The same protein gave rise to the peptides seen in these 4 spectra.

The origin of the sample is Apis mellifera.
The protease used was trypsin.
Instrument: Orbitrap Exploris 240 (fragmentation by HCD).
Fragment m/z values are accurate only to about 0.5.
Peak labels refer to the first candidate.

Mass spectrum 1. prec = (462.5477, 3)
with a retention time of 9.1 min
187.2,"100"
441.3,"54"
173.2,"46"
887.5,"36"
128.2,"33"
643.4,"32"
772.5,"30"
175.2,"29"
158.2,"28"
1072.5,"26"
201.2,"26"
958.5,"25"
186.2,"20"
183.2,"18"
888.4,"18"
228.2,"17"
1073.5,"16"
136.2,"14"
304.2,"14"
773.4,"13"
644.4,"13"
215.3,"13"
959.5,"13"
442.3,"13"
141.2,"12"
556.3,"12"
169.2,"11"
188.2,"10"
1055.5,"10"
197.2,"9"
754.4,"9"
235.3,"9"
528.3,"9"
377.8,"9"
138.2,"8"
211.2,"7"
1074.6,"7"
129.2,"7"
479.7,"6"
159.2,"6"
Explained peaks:
ion	m/z
y1 +R	175.2
y2 +E	304.2
y3 +H	441.3
y4 +D	556.3
y5 +S	643.4
y6 +E	772.5
y7 +D	887.5
y8 +A	958.5
y8(2+)	479.7
y9 +N	1072.5
b2 +VT	201.2
y1-NH3	158.2
y6-H2O	754.4
y6-H2O(2+)	377.8
y9-NH3	1055.5
b2-H2O	183.2
a2	173.2
y3 M+1	442.3
y5 M+1	644.4
y6 M+1	773.4
y7 M+1	888.4
y8 M+1	959.5
y9 M+1	1073.5
Candidate sequences: {"VTINADESDHER": 0.99}

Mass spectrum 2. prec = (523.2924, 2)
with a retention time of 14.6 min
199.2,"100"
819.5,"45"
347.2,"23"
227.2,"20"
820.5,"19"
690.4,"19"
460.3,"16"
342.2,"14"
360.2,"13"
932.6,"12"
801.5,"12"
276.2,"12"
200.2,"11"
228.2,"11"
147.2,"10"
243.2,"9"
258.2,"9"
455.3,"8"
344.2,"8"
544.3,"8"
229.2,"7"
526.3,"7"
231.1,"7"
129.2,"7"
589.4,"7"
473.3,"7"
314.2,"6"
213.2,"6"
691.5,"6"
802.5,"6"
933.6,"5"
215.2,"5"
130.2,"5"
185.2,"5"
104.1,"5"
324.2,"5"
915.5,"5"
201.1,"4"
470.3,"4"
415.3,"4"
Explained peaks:
ion	m/z
y1 +K	147.2
y2 +E	276.2
y3 +A	347.2
y4 +L	460.3
y5 +E	589.4
y6 +T	690.4
y7 +E	819.5
y8 +I	932.6
b2 +II	227.2
y1-H2O	129.2
y2-H2O	258.2
y7-H2O	801.5
y8-NH3	915.5
a2	199.2
y6 M+1	691.5
y7 M+1	820.5
y8 M+1	933.6
Candidate sequences: {"IIETELAEK": 0.99}

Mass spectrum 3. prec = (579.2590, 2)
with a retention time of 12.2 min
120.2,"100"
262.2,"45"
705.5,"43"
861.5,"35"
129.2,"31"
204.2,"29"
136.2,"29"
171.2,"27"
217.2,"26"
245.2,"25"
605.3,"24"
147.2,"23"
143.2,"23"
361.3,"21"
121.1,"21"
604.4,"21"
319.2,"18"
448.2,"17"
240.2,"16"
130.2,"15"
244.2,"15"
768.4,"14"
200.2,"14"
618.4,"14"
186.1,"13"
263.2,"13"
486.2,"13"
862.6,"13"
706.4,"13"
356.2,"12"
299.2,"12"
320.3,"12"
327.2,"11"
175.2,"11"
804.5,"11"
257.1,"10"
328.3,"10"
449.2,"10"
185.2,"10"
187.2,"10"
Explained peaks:
ion	m/z
y1 +K	147.2
y2 +G	204.2
y3 +D	319.2
y4 +E	448.2
y6 +GV	604.4
b2 +FN	262.2
y1-H2O	129.2
y2-H2O	186.1
b2-H2O	244.2
b2-NH3	245.2
immonium Y	136.2
Candidate sequences: {"FNEYGVEDGK": 0.99}

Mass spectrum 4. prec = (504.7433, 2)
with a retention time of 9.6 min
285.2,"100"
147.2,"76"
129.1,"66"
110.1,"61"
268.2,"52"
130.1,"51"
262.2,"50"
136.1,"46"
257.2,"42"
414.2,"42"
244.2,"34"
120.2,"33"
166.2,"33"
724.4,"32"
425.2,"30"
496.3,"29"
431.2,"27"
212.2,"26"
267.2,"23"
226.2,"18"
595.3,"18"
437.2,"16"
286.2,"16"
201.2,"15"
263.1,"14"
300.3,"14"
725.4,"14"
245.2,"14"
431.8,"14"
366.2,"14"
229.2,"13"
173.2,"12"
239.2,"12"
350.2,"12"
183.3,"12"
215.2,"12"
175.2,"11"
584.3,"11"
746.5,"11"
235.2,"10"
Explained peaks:
ion	m/z
y1 +K	147.2
y2 +D	262.2
y3 +Y	425.2
y4 +A	496.3
y5 +V	595.3
y6 +E	724.4
y7(2+) +H	431.2
b2 +FH	285.2
b3 +E	414.2
b5 +VA	584.3
y1-H2O	129.1
b2-H2O	267.2
a2	257.2
immonium H	110.1
immonium Y	136.1
y6 M+1	725.4
Candidate sequences: {"FHEVAYDK": 0.99}

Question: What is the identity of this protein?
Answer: Protein disulfide-isomerase (LOC551435, A0A7M7SQD3).

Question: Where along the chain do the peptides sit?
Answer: IIETELAEK (86-94), FNEYGVEDGK (191-200), VTINADESDHER (287-298), FHEVAYDK (375-382).

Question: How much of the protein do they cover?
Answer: 39 of 495 residues covered (8%).